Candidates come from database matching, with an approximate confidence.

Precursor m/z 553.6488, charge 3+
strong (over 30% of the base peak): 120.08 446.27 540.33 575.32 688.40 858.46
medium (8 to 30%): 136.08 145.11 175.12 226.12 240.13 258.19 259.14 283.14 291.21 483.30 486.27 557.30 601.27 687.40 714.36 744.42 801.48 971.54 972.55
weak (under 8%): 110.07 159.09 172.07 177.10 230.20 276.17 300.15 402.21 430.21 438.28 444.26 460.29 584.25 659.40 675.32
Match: [iTRAQ4plex]-IPQGFGNLLEGLTR (prob. 99%)
Mods: an iTRAQ 4-plex tag on the N-terminus
Chemical formula: C72[13C]3H123N20[15N]O21
Calculated mass: 1657.9273 Da
Precursor error: -1.7 ppm
Matched intensity: 84%
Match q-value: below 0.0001
Taxon: Mus musculus
Fragment ions:
immonium F 120.08
tag ion 145.11
int(GN) 172.07
y1 175.12
int(PQ) 226.12
a1 230.20
b1 258.19
y2-NH3 259.14
y2 276.17
int(PQG) 283.14
int(LEG) 300.15
int(PQGF) 430.21
y4 446.27
b3 483.30
b4 540.33
y5-H2O 557.30
y5 575.32
int(PQGFGN) 601.27
a5 659.40
b5 687.40
y6 688.40
b6 744.42
y7 801.48
b7 858.46
b8 971.54
y9 972.55

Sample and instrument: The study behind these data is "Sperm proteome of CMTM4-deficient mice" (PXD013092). The sample derives from Mus musculus. Sample conditions: material: sperm; itraq mix: Cmtm4 knockout and wild type. Protease used: trypsin. Note that the instrument was Q Exactive.